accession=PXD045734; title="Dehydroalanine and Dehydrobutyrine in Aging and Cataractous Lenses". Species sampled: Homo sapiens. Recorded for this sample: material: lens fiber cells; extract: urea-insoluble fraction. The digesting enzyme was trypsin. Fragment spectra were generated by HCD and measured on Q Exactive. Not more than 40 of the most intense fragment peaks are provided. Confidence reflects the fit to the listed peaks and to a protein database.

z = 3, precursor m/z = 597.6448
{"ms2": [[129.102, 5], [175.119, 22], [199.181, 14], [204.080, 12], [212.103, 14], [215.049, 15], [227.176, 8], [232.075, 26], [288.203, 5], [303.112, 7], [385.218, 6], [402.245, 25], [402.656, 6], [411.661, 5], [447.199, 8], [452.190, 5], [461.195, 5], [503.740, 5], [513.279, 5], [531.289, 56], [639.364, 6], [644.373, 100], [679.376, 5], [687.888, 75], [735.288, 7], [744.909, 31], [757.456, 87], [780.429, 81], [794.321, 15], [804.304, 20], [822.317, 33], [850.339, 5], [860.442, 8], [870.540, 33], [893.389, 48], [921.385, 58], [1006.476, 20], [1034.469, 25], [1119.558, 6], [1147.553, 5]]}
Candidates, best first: unknown